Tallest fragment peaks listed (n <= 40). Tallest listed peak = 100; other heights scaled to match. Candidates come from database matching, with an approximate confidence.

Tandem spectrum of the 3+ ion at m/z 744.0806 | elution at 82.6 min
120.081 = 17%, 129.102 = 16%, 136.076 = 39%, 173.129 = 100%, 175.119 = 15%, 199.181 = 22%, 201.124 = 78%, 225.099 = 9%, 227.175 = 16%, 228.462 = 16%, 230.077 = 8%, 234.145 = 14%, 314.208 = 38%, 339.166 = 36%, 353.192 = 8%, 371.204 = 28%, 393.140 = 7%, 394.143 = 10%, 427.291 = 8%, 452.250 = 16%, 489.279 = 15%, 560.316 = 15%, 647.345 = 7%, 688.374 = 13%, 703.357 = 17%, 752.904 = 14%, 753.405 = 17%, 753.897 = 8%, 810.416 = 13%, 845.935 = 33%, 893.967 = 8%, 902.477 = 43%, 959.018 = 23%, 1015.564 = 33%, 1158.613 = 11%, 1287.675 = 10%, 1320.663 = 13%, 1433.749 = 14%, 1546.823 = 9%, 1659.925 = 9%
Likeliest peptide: TVLLLADQMISRIEYIHSK, confident
Mods: none | Calculated monoisotopic mass: 2229.2191 Da | Intensity explained: 68% | Bonds covered: 8 of 18 | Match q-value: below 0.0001 | Observed mass: 2229.220 Da | Order taken from the database: T1-V2, Q8-I16, S18-K19
Assignments: 129.10 -> y1-18, 136.08 -> Y immonium, 173.13 -> a2, 199.18 -> LL-28 internal, 201.12 -> b2, 225.10 -> HS internal, 227.18 -> LL internal, 234.15 -> y2, 314.21 -> b3, 353.19 -> y3-18, 371.20 -> y3, 427.29 -> b4, 752.90 -> y12(2+), 753.41 -> y12(2+) M+1, 810.42 -> y13(2+), 845.94 -> y14(2+), 893.97 -> y15-17(2+), 902.48 -> y15(2+), 959.02 -> y16(2+), 1015.56 -> y17(2+)

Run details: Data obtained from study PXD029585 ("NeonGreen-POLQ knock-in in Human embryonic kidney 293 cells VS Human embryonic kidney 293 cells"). Source organism: Homo sapiens. Pull-down of endogenously NeonGreen-tagged DNA polymerase theta (Polθ) from nuclear extracts of HEK-293T knock-in cells to identify its binding partners, compared with the same beads incubated in extracts of untagged parental HEK cells. The study addresses how Polθ repairs DNA double-strand breaks in mitosis and interacts with homologous recombination proteins; three independent experiments were analysed. Experimental condition: strain: HEK-293T; material: nuclear extract; extract: mNeonGreen-Trap immunoprecipitation. Cleavage enzyme: trypsin. Fragmentation: HCD; instrument: Orbitrap Exploris 480.